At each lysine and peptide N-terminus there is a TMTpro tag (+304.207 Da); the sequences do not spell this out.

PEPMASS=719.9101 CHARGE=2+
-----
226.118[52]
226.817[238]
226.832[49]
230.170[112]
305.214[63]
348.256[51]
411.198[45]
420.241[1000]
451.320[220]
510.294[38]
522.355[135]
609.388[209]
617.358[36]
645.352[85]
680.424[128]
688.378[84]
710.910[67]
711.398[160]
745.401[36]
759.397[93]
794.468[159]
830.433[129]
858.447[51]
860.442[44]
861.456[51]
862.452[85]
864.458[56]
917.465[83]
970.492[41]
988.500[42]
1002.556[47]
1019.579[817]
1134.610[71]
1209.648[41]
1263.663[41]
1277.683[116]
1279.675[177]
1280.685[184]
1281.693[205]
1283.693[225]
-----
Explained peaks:
451.320,y1
522.355,y2
609.388,y3
680.424,y4
794.468,y5
1019.579,y7
510.294,y7(2+)
420.241,b1
645.352,b3
759.397,b4
830.433,b5
917.465,b6
988.500,b7
1002.556,y7-NH3
970.492,b7-H2O
617.358,a3
710.910,precursor-H2O(2+)
711.398,precursor-NH3(2+)
226.118,internal PQ
411.198,internal PQNA
305.214,cleaved tag
Call: DPQNASAK [confident, 99%]
PTMs: only the fixed ones
Elemental formula: C49[13C]14H105N13[15N]4O20
Precursor mass error: -1.1 ppm
Backbone bonds with an ion: 6 of 7
Protein: Uncharacterized protein (Bd2132, Q6ML85)
Protein's organism: Bdellovibrio bacteriovorus
Residues whose order the peaks leave open: P2-Q3

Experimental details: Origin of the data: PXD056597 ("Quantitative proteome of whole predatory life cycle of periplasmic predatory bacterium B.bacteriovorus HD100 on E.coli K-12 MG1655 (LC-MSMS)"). The sample originates from Bdellovibrio bacteriovorus HD100. Conditions of this sample: strain: HD100 and K-12 MG1655; material: cell pellet; genotype: wild type; medium: Ca/HEPES buffer. Proteins were cut into peptides with trypsin. Data were collected on Orbitrap Fusion Lumos.